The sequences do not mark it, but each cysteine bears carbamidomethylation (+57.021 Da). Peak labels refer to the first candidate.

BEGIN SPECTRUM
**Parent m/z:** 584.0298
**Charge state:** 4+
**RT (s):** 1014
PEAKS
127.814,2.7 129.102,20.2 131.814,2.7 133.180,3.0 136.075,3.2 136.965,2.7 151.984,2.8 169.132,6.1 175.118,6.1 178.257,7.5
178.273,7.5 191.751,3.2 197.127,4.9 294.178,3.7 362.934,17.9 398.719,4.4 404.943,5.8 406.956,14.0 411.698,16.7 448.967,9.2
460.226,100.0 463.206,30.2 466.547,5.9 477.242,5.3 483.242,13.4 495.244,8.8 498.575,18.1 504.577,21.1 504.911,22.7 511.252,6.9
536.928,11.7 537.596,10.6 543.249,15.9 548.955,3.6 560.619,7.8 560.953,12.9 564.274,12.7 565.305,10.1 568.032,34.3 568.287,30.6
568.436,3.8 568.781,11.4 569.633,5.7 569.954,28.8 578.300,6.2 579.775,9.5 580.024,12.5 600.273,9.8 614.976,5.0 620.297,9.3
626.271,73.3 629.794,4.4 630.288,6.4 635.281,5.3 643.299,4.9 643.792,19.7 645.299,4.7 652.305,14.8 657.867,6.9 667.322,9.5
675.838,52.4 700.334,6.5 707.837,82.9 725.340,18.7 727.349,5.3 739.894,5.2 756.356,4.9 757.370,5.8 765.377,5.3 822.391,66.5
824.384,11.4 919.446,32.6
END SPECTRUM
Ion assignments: 460.226: y8++; 707.837: b12++; 626.271: y5+; 822.391: y7+; 568.032: precursor-CH4SO++++; 919.446: y8+; 568.287: precursor-CH4SO++++ 13C; 463.206: y4+; 569.954: b15+++; 504.911: b13+++ 13C; 504.577: b13+++; 643.792: b11++; 725.340: y6+; 411.698: y7++; 543.249: b9++; 580.024: precursor-NH3++++ 13C; 536.928: b14+++; 600.273: b10++; 579.775: precursor-NH3++++; 169.132: int. PV-CO; 175.118: y1+; 635.281: b11-NH3++; 756.356: b13++; 197.127: int. PV; 294.178: int. PPV; 136.075: Imm-Y
Interpretation: RPMGQM(ox)RPDNSKPPVYGACR (50%); alternatively RPM(ox)GQMRPDNSKPPVYGACR (40%)
Protein match: Fumarylacetoacetase (Fah, P35505)
Species: Mus musculus
Precursor neutral mass: 2332.090 Da

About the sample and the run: The sample was taken from Mus musculus. The sample: material: liver; time: adult; extract: 80S ribosome (monosome) proteins. The digesting enzyme was trypsin. Note that the data were acquired on Orbitrap Fusion Lumos with HCD fragmentation.